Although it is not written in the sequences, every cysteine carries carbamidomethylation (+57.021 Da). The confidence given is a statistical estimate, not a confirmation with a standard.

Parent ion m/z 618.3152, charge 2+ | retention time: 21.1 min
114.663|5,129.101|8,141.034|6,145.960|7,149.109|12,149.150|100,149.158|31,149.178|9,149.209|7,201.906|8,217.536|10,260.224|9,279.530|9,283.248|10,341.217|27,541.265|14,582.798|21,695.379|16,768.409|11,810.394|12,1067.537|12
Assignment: APEKDPEQPPK
Certainty: very high, 99%
PTMs: none
Source protein: Sorting nexin-19 (SNX19, Q92543)
Position in protein: 782-792
Organism: Homo sapiens
Stretches of unproven order: E3-K4, P6-Q8, P9-K11
What each peak is: 341.217 y3+; 695.379 y6+; 810.394 y7+; 1067.537 y9+; 582.798 y10++; 541.265 b5+; 129.101 y1-H2O+

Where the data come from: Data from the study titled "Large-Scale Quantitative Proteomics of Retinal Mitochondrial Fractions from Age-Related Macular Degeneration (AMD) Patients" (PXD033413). Source species: Homo sapiens. Sample conditions: material: retinal pigment epithelium, organelle-enriched fraction; clinical group: no AMD (Minnesota Grading System stage 1). Digestion: trypsin. The experiment used Orbitrap Fusion Lumos as its mass spectrometer.